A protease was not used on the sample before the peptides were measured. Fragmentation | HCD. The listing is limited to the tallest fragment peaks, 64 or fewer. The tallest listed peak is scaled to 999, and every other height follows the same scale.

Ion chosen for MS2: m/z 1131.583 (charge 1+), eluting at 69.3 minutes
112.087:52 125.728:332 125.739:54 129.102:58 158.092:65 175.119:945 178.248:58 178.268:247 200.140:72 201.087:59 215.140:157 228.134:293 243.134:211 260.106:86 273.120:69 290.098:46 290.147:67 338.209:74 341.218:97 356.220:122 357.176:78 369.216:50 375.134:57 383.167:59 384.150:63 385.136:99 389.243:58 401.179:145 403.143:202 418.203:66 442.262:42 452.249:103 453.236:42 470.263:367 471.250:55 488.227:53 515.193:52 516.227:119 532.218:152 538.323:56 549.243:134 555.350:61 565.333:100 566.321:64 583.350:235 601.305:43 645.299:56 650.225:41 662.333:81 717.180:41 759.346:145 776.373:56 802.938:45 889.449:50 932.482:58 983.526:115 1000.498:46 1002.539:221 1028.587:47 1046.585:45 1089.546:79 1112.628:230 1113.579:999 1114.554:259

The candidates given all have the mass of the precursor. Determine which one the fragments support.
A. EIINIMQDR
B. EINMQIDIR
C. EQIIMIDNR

Candidate A.

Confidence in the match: almost certain, 99%
Fragment annotation: prec-H2O 1113.579, y1 175.119, b4 470.263, int(IN) 228.134, prec-NH3 1114.554, b5 583.350, y8 1002.539, b2 243.134, a2 215.140, y4-NH3 532.218, y6-NH3 759.346, y4 549.243, b3 356.220, b4-H2O 452.249, b5-H2O 565.333, int(IIN) 341.218, int(MQ) 260.106, y5 662.333, int(IN-CO) 200.140, y2 290.147, y3 418.203, b5-NH3 566.321, a5 555.350, int(MQD) 375.134, y6 776.373, y5-NH3 645.299, imm(R-NH3) 112.087, y7 889.449, b4-NH3 453.236